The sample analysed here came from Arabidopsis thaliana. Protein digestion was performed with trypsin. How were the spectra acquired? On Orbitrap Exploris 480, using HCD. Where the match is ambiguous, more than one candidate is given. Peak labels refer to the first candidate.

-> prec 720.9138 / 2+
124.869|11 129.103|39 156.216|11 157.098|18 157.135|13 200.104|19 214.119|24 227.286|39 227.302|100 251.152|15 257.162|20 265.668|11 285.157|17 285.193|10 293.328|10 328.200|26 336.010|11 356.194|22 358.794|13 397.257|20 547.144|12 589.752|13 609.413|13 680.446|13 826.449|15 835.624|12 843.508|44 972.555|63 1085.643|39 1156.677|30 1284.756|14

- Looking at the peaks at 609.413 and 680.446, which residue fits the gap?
  A residue mass of 71.037, that of alanine (A), matches the observed gap of 71.033.

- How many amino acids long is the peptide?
  It contains 14 residues.

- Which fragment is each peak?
  y3 +HLK (397.257) | y5 +VL (609.413) | y6 +A (680.446) | y7 +Y (843.508) | y8 +E (972.555) | y9 +I (1085.643) | y10 +A (1156.677) | b2 +GV (157.098) | b3 +G (214.119) | b4 +A (285.157) | b5 +A (356.194) | a2 (129.103) | a4 (257.162) | a5 (328.200) | int(GAA) (200.104) | int(LH) (251.152)

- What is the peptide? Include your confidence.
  {"GVGAAIEYAVLHLK": 0.99}

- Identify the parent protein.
  Beta carbonic anhydrase 1, chloroplastic (BCA1, P27140), residues 205 to 218; it is shared, with other genes numbering 8.

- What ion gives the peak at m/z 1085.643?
  m/z 1085.643 corresponds to y9, i.e. the last 9 residues (IEYAVLHLK), charge 1+.